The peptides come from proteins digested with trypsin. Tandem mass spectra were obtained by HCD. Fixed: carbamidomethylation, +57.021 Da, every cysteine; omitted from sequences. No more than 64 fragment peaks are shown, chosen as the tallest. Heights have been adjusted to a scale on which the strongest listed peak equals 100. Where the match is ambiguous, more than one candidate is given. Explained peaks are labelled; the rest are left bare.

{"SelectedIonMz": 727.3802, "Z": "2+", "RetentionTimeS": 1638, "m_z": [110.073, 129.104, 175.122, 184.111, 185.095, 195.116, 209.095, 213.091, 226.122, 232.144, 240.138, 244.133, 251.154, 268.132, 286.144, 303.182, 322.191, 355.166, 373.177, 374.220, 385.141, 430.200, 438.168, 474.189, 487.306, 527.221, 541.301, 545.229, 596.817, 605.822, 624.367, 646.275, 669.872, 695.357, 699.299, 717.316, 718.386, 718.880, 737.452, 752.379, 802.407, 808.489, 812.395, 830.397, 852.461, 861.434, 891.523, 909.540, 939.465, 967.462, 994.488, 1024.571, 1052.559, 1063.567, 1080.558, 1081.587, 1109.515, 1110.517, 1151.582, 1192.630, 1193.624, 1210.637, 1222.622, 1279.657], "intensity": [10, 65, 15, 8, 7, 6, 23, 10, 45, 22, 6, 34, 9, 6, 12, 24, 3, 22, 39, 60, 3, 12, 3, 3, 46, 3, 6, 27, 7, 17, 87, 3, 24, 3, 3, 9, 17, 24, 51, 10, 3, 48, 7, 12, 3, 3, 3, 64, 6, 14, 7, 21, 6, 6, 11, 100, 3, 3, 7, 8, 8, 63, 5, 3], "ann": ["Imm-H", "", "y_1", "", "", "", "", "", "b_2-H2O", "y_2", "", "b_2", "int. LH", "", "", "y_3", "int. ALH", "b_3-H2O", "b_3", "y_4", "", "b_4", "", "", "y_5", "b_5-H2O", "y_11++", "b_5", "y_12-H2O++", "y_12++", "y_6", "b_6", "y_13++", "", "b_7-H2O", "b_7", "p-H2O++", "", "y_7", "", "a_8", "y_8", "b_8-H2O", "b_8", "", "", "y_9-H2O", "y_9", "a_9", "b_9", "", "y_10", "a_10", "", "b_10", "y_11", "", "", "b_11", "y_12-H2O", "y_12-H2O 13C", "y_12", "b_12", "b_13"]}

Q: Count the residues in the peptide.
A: The peptide has 14 residues.

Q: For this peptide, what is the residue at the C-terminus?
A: The residue is arginine (R).

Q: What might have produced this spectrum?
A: DKEGN[Deamidated]TALHLAAGR
Chance of being right: 0.99

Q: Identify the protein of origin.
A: Ankyrin repeat and death domain-containing protein 1A (ANKDD1A, Q495B1), residues 189 to 202.

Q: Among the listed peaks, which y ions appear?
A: y1, y2, y3, y4, y5, y6, y7, y8, y9, y10, y11, y12 and y13.

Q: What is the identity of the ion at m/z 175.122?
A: The identity of the m/z 175.122 peak is y_1: the last residue (R), charge 1+.

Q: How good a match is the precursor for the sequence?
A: The theoretical m/z is 727.3733, which gives an error of +9.4 ppm.